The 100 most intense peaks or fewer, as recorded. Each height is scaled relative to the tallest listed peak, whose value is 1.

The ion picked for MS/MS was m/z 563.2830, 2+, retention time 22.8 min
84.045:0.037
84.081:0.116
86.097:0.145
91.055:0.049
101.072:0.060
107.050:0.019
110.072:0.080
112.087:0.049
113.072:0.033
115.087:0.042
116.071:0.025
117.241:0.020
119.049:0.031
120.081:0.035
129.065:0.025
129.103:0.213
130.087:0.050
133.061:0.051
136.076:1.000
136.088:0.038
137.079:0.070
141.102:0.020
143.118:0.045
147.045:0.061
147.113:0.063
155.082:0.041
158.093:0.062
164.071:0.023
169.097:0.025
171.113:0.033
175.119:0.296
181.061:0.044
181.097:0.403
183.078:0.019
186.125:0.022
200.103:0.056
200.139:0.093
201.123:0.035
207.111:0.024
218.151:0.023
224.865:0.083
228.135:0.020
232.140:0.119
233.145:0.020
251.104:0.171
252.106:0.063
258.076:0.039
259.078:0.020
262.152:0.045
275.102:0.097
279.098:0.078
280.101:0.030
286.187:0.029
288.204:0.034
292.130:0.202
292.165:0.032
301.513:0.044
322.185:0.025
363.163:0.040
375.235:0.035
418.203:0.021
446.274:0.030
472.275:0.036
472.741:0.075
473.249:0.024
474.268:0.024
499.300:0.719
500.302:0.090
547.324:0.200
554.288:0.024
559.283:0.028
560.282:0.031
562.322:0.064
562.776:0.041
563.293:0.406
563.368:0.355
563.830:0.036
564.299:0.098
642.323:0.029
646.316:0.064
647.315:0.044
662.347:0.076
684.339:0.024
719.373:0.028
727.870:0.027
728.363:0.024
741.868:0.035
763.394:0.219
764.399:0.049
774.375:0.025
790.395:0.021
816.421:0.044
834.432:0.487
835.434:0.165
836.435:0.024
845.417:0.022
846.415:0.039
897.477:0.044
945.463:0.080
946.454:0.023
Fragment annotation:
- 175.119: y1
- 262.152: y2
- 375.235: y3
- 446.274: y4
- 547.324: y5
- 662.347: y6
- 763.394: y7
- 834.432: y8
- 292.130: b2
- 363.163: b3
- 158.093: y1-NH3
- 816.421: y8-H2O
- 945.463: y9-NH3
- 472.741: y9-H2O 2+
- 275.102: b2-NH3
- 200.103: int. QA
- 201.123: int. IS
- 84.045: imm. Q-NH3
- 86.097: imm. L/I
- 101.072: imm. Q
- 112.087: imm. R-NH3
- 136.076: imm. Y
- 137.079: imm. Y 13C
- 764.399: y7 13C
- 835.434: y8 13C
- 836.435: y8 13C2
Peptide: YQATDTAISR (high)
Mods: none; Theoretical neutral mass: 1124.5462 Da; Mass error: +4.7 ppm; Explained intensity: 42%

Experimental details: Sample: Streptomyces peucetius subsp. caesius. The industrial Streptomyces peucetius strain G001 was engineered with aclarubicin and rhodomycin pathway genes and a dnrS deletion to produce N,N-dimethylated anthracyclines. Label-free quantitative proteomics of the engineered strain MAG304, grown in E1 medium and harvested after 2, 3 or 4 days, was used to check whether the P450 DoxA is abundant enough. The sample was digested using trypsin. Instrument: Q Exactive HF (fragmentation by HCD).